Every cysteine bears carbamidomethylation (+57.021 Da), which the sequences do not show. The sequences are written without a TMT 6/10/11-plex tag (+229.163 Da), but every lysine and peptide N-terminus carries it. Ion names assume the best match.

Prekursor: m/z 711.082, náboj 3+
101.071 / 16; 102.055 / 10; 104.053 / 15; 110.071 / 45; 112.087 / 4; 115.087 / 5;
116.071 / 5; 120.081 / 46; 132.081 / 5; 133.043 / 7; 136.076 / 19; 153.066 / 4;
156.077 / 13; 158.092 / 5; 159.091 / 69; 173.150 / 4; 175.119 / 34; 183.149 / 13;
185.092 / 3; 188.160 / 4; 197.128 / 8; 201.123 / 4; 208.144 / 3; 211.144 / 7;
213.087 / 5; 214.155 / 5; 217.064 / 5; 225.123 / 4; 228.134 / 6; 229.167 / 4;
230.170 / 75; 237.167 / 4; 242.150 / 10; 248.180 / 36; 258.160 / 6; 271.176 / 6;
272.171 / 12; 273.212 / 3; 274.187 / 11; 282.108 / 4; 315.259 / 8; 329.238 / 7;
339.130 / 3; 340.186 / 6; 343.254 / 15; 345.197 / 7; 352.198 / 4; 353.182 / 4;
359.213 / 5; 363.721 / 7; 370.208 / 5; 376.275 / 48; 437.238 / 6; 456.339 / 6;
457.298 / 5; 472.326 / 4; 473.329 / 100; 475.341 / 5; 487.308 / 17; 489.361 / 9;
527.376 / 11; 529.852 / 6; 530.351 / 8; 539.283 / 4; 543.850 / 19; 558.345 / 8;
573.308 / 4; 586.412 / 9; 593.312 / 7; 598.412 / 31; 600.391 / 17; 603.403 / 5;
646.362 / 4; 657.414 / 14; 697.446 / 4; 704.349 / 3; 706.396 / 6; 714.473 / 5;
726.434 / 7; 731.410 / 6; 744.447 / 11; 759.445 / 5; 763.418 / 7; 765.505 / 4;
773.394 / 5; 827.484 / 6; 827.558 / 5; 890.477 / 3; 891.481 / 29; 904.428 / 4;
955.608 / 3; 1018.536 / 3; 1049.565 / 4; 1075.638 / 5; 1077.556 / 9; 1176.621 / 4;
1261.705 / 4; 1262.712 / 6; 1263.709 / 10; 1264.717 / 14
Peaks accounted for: 473.33 = y2; 230.17 = intact tag; 159.09 = immonium W; 376.28 = y1; 891.48 = b6; 101.07 = immonium Q; 343.25 = b1; 104.05 = immonium M; 657.41 = b4; 744.45 = b5; 586.41 = y3; 1077.56 = b7; 530.35 = a3; 558.35 = b3; 315.26 = a1; 726.43 = b5-H2O; 827.48 = b6-CH4SO; 370.21 = internal QLQ; 827.56 = y5; 457.30 = b2; 714.47 = y4; 1176.62 = b8; 697.45 = y4-NH3; 237.17 = y2^2+; 1049.57 = a7; 955.61 = y6
ID: LNTVSM[Oxidation]WVQLQIPK (0.99)
Mods: oxidation on M6
Calculated monoisotopic mass: 2130.2277 Da
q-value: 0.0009
Protein: Proteasome activator complex subunit 1 (PSME1, I3JMY4)
Precursor neutral mass: 2130.224 Da

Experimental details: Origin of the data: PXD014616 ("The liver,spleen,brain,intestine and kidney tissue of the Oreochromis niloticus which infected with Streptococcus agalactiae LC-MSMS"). Sample species: Oreochromis niloticus niloticus. Nile tilapia were infected with a virulent Streptococcus agalactiae strain (HN016) or its attenuated passage-derived strain (YM001), alongside uninfected controls, to study how the pathogen causes acute meningitis. Host tissues were analysed by TMT-labelled quantitative proteomics with high-pH peptide fractionation. The proteins underwent trypsin digestion. The measurements used Q Exactive as the mass spectrometer and HCD for fragmentation.